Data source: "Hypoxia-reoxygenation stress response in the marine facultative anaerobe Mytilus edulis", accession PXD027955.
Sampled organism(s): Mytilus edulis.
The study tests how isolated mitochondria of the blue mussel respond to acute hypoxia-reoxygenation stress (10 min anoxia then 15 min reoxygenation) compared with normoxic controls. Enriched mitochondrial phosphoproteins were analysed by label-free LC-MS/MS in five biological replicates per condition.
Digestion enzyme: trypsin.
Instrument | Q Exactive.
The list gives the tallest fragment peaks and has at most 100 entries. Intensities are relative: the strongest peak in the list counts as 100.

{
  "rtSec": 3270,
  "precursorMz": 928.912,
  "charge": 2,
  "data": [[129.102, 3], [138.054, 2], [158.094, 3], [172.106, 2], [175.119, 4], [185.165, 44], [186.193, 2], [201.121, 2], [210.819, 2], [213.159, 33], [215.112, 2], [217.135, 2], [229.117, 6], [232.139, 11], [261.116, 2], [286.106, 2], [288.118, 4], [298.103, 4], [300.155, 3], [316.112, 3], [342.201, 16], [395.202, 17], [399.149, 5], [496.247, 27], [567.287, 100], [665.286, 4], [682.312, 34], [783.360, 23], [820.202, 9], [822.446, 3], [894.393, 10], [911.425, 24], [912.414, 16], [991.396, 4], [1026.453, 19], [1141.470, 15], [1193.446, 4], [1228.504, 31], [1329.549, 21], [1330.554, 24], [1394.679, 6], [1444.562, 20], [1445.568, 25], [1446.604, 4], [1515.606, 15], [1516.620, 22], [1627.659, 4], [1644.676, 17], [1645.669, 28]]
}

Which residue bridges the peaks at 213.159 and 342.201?
Observed difference: 129.042. Matching residue: glutamate (E). Residue mass: 129.043.

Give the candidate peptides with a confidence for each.
IVEADTSDDQTN(deam)ATYGR - 0.99

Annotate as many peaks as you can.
[(175.12, "y_1"), (232.14, "y_2"), (395.20, "y_3"), (496.25, "y_4"), (567.29, "y_5"), (682.31, "y_6"), (783.36, "y_7"), (911.43, "y_8"), (1026.45, "y_9"), (1141.47, "y_10"), (1228.50, "y_11"), (1329.55, "y_12"), (665.29, "y_12²⁺"), (1444.56, "y_13"), (1515.61, "y_14"), (213.16, "b_2"), (342.20, "b_3"), (158.09, "y_1-NH3"), (215.11, "y_2-NH3"), (894.39, "y_8-NH3"), (185.17, "a_2"), (201.12, "VE-CO internal"), (229.12, "VE internal"), (288.12, "ADT internal"), (298.10, "EAD-H2O internal"), (300.16, "VEA internal"), (316.11, "EAD internal"), (1330.55, "y_12 isotope"), (1445.57, "y_13 isotope"), (1516.62, "y_14 isotope")]